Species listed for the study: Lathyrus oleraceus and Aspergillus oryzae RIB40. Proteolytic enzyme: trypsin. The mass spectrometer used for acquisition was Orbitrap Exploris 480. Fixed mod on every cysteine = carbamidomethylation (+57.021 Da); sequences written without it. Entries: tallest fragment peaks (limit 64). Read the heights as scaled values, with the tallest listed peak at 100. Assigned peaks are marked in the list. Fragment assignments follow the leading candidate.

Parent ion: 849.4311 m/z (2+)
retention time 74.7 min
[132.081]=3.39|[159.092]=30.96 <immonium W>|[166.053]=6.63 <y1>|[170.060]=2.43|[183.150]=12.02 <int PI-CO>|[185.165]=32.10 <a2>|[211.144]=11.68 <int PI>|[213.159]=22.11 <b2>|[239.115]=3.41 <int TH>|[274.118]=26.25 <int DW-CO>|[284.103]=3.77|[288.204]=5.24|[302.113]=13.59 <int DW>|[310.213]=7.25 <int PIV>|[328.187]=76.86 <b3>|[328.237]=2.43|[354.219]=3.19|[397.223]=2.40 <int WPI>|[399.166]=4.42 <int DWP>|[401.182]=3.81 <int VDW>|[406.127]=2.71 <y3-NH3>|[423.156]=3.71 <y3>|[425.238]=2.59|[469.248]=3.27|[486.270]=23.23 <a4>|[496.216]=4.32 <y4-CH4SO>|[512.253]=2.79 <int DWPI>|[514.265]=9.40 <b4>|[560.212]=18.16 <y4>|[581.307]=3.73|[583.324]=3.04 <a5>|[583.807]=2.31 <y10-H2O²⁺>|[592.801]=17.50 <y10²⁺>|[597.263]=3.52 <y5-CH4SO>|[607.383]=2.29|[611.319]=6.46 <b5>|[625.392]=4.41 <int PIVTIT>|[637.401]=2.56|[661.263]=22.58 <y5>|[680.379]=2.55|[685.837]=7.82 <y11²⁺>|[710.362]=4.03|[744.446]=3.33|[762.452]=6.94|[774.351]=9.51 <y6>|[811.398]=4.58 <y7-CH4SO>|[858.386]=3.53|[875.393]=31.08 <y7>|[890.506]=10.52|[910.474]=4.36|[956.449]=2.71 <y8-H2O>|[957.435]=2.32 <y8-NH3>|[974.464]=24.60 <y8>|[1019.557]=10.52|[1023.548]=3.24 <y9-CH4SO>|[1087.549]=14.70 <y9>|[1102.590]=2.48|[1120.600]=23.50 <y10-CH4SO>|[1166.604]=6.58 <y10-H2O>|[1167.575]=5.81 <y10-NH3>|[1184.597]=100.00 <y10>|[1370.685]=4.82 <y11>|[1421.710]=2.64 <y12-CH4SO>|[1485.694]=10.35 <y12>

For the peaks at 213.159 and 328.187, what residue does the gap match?
A residue mass of 115.027, that of aspartate (D), matches the observed gap of 115.028.

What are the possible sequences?
* LVDWPIVTITHQEM[Oxidation], high

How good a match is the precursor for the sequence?
Calculated m/z 849.4320 implies an error of -1.1 ppm.

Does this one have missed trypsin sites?
The peptide contains none.

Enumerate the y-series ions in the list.
y1, y3, y4, y5, y6, y7, y8, y9, y10, y11 and y12.